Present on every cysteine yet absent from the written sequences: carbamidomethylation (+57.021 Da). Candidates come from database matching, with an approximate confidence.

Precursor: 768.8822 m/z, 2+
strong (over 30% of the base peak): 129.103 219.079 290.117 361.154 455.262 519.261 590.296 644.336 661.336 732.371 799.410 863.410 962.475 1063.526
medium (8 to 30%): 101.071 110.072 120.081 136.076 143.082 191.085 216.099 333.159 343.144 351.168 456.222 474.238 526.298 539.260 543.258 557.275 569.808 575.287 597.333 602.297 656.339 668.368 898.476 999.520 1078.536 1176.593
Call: SMAALTVMAAAPAGM(ox)K - 99%
Molecular formula: C64H113N17O20S3 | Intensity explained: 81% | Protein: DNA-binding protein RFX7 (RFX7, Q2KHR2) | Precursor neutral mass: 1535.750 Da
Fragment matches:
129.10,y1-18
143.08,AA internal
191.09,a2
219.08,b2
290.12,b3
333.16,y3-18
343.14,b4-18
351.17,y3
361.15,b4
455.26,y5-64
456.22,b5-18
474.24,b5
519.26,y5
526.30,y6-64
557.28,b6-18
575.29,b6
590.30,y6
597.33,y7-64
656.34,b7-18
661.34,y7
668.37,y8-64
732.37,y8
799.41,y9-64
863.41,y9
898.48,y10-64
962.48,y10
1063.53,y11

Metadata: Source organism: Homo sapiens. Cleaved with trypsin. Peptide fragmentation: HCD.